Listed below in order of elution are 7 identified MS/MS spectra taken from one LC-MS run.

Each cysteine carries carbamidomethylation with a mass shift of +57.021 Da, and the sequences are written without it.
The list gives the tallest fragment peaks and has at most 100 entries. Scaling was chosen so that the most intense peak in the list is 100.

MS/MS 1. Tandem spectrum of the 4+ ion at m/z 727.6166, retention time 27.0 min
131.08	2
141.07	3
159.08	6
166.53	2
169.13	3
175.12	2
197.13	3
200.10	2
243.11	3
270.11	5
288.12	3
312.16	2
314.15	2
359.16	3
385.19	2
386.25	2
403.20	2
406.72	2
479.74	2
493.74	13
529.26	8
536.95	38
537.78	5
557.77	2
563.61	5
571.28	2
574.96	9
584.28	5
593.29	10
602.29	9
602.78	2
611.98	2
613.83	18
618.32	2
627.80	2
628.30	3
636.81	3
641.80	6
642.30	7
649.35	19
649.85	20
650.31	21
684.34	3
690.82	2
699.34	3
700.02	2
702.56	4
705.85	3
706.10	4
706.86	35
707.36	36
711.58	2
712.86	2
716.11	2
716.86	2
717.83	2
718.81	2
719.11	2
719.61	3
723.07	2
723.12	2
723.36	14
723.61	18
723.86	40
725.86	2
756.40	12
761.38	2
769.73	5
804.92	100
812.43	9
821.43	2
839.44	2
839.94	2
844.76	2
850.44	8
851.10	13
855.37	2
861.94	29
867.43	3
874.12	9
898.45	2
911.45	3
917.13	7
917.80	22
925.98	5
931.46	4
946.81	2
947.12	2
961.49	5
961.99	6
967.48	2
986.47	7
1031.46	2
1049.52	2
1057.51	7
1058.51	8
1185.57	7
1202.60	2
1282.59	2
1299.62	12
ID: [+43.0058]-ASEASRPIMAQNPVDAPGRPEVTDVTR
How sure: 0.90
Theoretical neutral mass: 2906.4305 Da | Matched intensity: 73%
Fragment assignments: 131.08: internal AS-CO, 141.07: internal AS-H2O, 159.08: internal AS, 169.13: internal PV-CO, 175.12: y1, 197.13: internal PV, 200.10: internal AQ, 243.11: internal QN, 270.11: internal SEA-H2O, 288.12: internal SEA, 312.16: internal PVD, 314.15: b6-H2O^2+, 493.74: b9^2+, 529.26: b10^2+, 536.95: y15^3+, 574.96: y16^3+, 584.28: b11-H2O^2+, 593.29: b11^2+, 613.83: y11^2+, 641.80: b12-NH3^2+, 642.30: b12-NH3^2+ iso1, 649.35: y12^2+, 649.85: y12^2+ iso1, 650.31: b12^2+, 706.86: y13^2+, 707.36: y13^2+ iso1, 723.12: precursor-H2O^4+, 723.36: precursor-NH3^4+, 723.61: precursor-NH3^4+ iso1, 723.86: precursor-NH3^4+ iso2, 756.40: y14^2+, 804.92: y15^2+, 861.94: y16^2+, 925.98: y17^2+, 961.49: y18^2+, 961.99: y18^2+ iso1, 986.47: b9, 1057.51: b10, 1058.51: b10 iso1, 1185.57: b11, 1282.59: b12-NH3, 1299.62: b12

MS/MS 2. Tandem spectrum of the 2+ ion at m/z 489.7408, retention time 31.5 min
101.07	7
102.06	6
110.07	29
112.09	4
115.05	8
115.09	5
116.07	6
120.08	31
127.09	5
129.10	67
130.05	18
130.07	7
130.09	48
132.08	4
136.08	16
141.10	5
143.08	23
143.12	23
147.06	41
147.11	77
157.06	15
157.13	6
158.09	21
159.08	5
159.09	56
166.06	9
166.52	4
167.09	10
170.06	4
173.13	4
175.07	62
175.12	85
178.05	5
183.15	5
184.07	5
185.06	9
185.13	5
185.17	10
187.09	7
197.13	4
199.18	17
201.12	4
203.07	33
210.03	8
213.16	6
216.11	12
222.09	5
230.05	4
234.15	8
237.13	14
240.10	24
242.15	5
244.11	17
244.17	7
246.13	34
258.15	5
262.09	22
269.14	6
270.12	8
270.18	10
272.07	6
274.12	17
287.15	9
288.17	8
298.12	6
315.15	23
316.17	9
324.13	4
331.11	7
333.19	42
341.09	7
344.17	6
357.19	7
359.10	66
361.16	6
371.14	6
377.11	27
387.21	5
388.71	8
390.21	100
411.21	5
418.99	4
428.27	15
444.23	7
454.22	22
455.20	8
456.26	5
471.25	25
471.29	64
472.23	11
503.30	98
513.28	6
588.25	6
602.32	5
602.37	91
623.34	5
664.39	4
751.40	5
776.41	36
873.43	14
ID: [+43.0058]-DSMVLGWK
How sure: 0.99
Theoretical neutral mass: 977.4641 Da | Matched intensity: 39%
Fragment assignments: 129.10: y1-H2O, 130.09: y1-NH3, 147.11: y1, 159.09: imm W, 270.18: internal VLG, 316.17: y2-NH3, 333.19: y2, 357.19: internal LGW, 359.10: b3-H2O, 377.11: b3, 390.21: y3, 456.26: internal VLGW, 503.30: y4, 602.37: y5

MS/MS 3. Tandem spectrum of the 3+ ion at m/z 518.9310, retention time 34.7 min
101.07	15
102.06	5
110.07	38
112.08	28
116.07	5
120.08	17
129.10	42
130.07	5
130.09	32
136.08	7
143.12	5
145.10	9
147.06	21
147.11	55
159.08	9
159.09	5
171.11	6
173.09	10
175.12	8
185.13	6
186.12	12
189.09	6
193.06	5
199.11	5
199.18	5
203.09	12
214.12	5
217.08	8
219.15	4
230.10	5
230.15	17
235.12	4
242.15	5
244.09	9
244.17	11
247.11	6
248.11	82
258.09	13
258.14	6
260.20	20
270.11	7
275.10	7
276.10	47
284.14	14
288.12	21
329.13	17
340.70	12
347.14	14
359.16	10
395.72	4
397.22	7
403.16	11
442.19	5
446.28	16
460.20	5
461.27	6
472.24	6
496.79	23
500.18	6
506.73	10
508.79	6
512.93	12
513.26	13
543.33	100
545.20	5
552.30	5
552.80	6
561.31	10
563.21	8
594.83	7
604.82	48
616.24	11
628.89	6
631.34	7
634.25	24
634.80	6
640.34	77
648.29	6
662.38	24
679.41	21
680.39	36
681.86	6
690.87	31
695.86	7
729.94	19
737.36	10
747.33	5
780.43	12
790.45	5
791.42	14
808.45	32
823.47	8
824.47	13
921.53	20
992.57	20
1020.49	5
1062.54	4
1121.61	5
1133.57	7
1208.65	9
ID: [+43.0058]-MTASEALQHPWLK
How sure: 0.99
Theoretical neutral mass: 1553.7660 Da | Matched intensity: 74%
Fragment assignments: 101.07: imm Q, 102.06: imm E, 110.07: imm H, 129.10: y1-H2O, 130.09: y1-NH3, 145.10: internal TA-CO, 147.06: a1, 147.11: y1, 159.08: internal AS, 159.09: imm W, 173.09: internal TA, 185.13: internal AL, 189.09: internal SE-CO, 217.08: internal SE, 235.12: internal HP, 242.15: internal LQ, 248.11: a2, 258.09: b2-H2O, 260.20: y2, 270.11: internal ASE-H2O, 276.10: b2, 284.14: internal PW, 288.12: internal ASE, 329.13: b3-H2O, 340.70: y5^2+, 347.14: b3, 359.16: internal ASEA, 397.22: internal PWL, 446.28: y3, 461.27: y7^2+, 496.79: y8^2+, 506.73: b9^2+, 512.93: precursor-H2O^3+, 513.26: precursor-NH3^3+, 543.33: y4, 545.20: b5-H2O, 552.30: y9-H2O^2+, 552.80: y9-H2O^2+ iso1, 561.31: y9^2+, 563.21: b5, 604.82: y10^2+, 616.24: b6-H2O, 631.34: y11-H2O^2+, 634.25: b6, 640.34: y11^2+, 648.29: b11^2+, 680.39: y5, 681.86: y12-H2O^2+, 690.87: y12^2+, 747.33: b7, 791.42: y6-NH3, 808.45: y6, 921.53: y7, 992.57: y8, 1121.61: y9, 1208.65: y10

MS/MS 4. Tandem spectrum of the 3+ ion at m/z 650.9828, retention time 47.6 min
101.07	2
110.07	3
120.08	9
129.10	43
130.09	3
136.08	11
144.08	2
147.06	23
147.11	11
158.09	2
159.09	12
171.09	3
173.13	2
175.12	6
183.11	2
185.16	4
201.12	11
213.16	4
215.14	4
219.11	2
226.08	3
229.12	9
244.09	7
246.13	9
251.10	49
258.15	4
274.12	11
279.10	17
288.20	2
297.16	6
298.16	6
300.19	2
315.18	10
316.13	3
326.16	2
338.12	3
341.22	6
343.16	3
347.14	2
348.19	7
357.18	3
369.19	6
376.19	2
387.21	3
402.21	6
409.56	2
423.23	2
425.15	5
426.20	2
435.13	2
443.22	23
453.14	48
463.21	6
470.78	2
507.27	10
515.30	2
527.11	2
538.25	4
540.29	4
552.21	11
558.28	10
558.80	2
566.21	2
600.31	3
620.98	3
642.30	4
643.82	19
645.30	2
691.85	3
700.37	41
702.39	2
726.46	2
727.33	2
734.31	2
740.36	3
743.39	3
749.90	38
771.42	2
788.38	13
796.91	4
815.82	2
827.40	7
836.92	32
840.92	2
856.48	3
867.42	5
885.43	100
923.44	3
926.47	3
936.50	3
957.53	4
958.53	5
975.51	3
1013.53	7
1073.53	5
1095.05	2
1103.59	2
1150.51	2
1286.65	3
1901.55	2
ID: [+43.0058]-DYMVISWKPPLDDGGSK
How sure: 0.99
Theoretical neutral mass: 1949.9193 Da | Matched intensity: 62%
Fragment assignments: 129.10: y1-H2O, 130.09: y1-NH3, 136.08: imm Y, 147.11: y1, 159.09: imm W, 173.13: internal IS-CO, 183.11: internal IS-H2O, 185.16: internal VI-CO, 201.12: internal IS, 213.16: internal VI, 229.12: internal LD, 274.12: internal SW, 300.19: internal VIS, 315.18: internal WK, 348.19: y4, 369.19: internal ISW-H2O, 387.21: internal ISW, 402.21: internal SWK, 423.23: internal PPLD, 425.15: a3, 435.13: b3-H2O, 443.22: y9^2+, 453.14: b3, 463.21: y5, 507.27: y10^2+, 515.30: internal ISWK, 538.25: internal PPLDD, 552.21: b4, 600.31: y11^2+, 643.82: y12^2+, 645.30: precursor-NH3^3+, 691.85: y13-NH3^2+, 700.37: y13^2+, 734.31: b6-H2O, 749.90: y14^2+, 788.38: y8, 867.42: y9-H2O, 885.43: y9, 1013.53: y10, 1286.65: y12

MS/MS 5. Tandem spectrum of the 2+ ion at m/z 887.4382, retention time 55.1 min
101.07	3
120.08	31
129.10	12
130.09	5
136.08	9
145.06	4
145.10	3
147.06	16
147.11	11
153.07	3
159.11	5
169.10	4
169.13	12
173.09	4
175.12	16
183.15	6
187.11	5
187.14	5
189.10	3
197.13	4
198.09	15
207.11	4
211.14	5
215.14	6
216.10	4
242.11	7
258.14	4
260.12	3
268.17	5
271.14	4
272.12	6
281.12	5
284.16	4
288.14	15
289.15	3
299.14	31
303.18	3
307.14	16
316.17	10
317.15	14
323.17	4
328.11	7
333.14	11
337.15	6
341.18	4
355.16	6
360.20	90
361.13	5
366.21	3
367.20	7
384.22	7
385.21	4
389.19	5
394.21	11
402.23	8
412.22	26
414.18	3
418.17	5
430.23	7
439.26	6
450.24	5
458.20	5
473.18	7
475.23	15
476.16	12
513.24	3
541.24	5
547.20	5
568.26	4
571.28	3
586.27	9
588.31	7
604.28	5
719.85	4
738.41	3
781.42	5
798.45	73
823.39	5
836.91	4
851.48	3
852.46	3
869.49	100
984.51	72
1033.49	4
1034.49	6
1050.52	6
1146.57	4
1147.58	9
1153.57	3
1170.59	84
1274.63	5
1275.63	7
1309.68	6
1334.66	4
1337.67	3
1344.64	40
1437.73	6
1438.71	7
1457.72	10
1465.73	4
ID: [+43.0058]-GSATLMWDAPLLDGGAR
How sure: 0.98
Theoretical neutral mass: 1772.8516 Da | Matched intensity: 49%
Fragment assignments: 145.10: internal AT-CO, 169.10: internal AP, 173.09: internal AT, 175.12: y1, 183.15: internal PL-CO, 187.14: internal TL-CO, 197.13: internal TL-H2O, 211.14: internal PL, 215.14: internal TL, 242.11: internal SAT-H2O, 260.12: internal SAT, 303.18: y3, 360.20: y4, 439.26: internal PLLD, 458.20: y5-NH3, 475.23: y5, 571.28: y6-NH3, 586.27: b6-H2O, 588.31: y6, 604.28: b6, 781.42: y8-NH3, 798.45: y8, 851.48: y9-H2O, 852.46: y9-NH3, 869.49: y9, 984.51: y10, 1153.57: y11-NH3, 1170.59: y11

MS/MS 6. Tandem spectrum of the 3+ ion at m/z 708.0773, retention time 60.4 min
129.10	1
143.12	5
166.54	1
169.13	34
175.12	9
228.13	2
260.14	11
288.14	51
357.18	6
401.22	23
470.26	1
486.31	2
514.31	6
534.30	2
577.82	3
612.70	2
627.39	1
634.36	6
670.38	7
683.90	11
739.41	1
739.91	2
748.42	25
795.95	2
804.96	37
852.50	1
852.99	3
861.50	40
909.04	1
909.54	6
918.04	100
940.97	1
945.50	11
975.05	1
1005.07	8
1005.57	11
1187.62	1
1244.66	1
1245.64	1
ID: [+43.0058]-LMLLLEVISGERLPKPDR
How sure: 0.99
Theoretical neutral mass: 2121.1980 Da | Matched intensity: 79%
Fragment assignments: 129.10: a1, 175.12: y1, 260.14: a2, 288.14: b2, 401.22: b3, 486.31: a4, 514.31: b4, 534.30: y9^2+, 577.82: y10^2+, 627.39: b5, 634.36: y11^2+, 683.90: y12^2+, 739.41: y13-H2O^2+, 739.91: y13-NH3^2+, 748.42: y13^2+, 795.95: b14-NH3^2+, 804.96: y14^2+, 852.50: y15-H2O^2+, 852.99: y15-NH3^2+, 861.50: y15^2+, 909.04: y16-H2O^2+, 909.54: y16-NH3^2+, 918.04: y16^2+, 975.05: y17-NH3^2+

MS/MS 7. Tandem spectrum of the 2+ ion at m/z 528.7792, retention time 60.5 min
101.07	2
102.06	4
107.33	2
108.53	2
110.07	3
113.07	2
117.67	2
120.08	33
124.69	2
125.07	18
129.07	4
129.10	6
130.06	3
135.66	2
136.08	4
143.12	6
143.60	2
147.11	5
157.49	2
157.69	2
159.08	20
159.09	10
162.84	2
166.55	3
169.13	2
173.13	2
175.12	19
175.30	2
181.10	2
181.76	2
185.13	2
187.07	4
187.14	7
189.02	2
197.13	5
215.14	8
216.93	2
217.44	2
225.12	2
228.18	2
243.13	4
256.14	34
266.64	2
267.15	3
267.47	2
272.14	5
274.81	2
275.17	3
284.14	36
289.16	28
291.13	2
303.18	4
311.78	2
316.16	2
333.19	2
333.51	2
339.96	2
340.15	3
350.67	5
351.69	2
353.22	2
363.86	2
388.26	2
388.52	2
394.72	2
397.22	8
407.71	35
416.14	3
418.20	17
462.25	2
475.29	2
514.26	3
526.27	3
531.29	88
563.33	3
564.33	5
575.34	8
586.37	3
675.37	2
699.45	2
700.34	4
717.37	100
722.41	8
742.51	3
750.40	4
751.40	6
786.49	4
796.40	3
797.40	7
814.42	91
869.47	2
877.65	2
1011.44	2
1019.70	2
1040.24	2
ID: [+42.0106]-TVPWLENR
How sure: 0.99
Theoretical neutral mass: 1055.5400 Da | Matched intensity: 66%
Fragment assignments: 102.06: imm E, 159.09: imm W, 169.13: internal VP-CO, 175.12: y1, 197.13: internal VP, 215.14: a2, 225.12: b2-H2O, 243.13: b2, 256.14: internal PW-CO, 272.14: y2-NH3, 284.14: internal PW, 289.16: y2, 350.67: y5-NH3^2+, 397.22: internal PWL, 407.71: y6^2+, 418.20: y3, 514.26: y4-NH3, 526.27: b4, 531.29: y4, 700.34: y5-NH3, 717.37: y5, 797.40: y6-NH3, 814.42: y6

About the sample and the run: This one is from Homo sapiens. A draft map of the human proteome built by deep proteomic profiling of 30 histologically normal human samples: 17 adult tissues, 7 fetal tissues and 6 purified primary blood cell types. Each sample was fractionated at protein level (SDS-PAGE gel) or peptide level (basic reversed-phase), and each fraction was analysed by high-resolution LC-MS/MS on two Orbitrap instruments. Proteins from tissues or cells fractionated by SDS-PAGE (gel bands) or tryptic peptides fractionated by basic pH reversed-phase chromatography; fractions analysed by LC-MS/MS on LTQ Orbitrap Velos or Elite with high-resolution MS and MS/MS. The sample: clinical group: histologically normal; time: adult; material: heart; extract: SDS-PAGE gel protein fractionation; method: gel fractionation, LTQ Orbitrap Velos; fraction: 05. Peptides were generated by digestion with trypsin. Method used for fragmentation: HCD.